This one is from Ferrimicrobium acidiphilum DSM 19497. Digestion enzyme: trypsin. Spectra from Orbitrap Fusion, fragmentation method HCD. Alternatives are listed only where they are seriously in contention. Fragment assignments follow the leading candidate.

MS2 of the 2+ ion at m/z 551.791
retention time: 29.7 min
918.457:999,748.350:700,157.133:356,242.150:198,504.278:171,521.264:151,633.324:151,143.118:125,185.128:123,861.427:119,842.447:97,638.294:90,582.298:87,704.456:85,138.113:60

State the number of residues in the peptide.
10 residues long.

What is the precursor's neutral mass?
1101.567 Da, obtained as 2 × (m/z − 1.00728).

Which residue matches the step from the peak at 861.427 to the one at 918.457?
Peak-to-peak difference 57.030; matches glycine (G), residue mass 57.021.

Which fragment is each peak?
504.278 -> y4, 633.324 -> y5 +E, 748.350 -> y6 +D, 861.427 -> y7 +I, 918.457 -> y8 +G, 185.128 -> b2 +AL, 242.150 -> b3 +G, 842.447 -> b8, 157.133 -> a2

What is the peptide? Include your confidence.
1. ALGIDESRLE (prob. 0.99)

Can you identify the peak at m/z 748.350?
The peak at m/z 748.350 belongs to y6, i.e. the last 6 residues (DESRLE), charge 1+.

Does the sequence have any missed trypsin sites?
It contains 1, located after R8.

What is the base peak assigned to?
m/z 918.457 corresponds to y8, i.e. the last 8 residues (GIDESRLE), charge 1+.

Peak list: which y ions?
y4, y5, y6, y7 and y8.